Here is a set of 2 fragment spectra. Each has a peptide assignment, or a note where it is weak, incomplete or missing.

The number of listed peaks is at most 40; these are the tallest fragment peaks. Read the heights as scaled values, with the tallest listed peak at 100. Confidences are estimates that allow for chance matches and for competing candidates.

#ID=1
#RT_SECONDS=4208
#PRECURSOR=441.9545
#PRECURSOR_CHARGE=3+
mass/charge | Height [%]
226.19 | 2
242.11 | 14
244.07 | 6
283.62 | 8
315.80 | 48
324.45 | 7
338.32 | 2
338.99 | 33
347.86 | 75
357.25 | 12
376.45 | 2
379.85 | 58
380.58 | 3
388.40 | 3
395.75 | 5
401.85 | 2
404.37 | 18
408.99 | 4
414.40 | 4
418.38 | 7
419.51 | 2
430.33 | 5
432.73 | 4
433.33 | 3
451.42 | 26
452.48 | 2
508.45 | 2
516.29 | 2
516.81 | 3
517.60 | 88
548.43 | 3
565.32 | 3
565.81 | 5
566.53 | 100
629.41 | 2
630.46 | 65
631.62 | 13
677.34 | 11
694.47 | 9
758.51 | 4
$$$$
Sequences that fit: {"(tmtpro)-VILDGAK(tmtpro)": "80%"}
Peak annotations: 315.80 b3^2+, 347.86 y4^2+, 401.85 b5^2+, 404.37 b1 or y5^2+, 433.33 y1-18, 451.42 y1, 452.48 y1 13C, 630.46 b3, 631.62 b3 13C, 694.47 y4

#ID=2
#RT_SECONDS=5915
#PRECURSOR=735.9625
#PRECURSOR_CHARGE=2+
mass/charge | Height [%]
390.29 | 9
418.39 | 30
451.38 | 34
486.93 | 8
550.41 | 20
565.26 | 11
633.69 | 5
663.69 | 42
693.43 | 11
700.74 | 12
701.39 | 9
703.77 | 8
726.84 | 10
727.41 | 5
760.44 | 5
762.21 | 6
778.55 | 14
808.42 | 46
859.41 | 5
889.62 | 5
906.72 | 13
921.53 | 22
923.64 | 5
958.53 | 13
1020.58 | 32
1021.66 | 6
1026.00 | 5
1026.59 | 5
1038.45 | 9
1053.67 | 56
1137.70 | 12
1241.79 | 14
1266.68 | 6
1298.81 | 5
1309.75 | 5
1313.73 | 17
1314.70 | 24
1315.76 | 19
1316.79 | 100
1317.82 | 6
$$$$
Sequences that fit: {"(tmtpro)-FLQLDVK(tmtpro)": "35%", "(tmtpro)-FLQIDVK(tmtpro)": "35%"}
The I/L forms fit the peaks equally well.
Peak annotations (first sequence): 451.38 y1, 550.41 y2, 565.26 b2, 693.43 b3, 726.84 precursor-18^2+, 760.44 y4-18, 778.55 y4, 889.62 y5-17, 906.72 y5, 921.53 b5, 1020.58 b6, 1021.66 b6 13C

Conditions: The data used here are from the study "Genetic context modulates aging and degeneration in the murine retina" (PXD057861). Sample species: Mus musculus. Half retinas extracted in methanol:acetonitrile:water, protein pellets resolubilized, reduced, alkylated, trypsin digested, C18 cleaned, TMTpro 16-plex labelled with pooled carrier; nanoLC 180 min on Orbitrap Eclipse with FAIMS, SPS MS3 real-time search, positive mode. Sample details: material: retina; mixed conditions: nine mouse strains at 4, 12 and 18 months, both sexes, plus pooled carrier channel. Enzyme: trypsin. How were the spectra acquired? On Orbitrap Eclipse, using CID. MS2 resolution: low (0.5 m/z tolerance).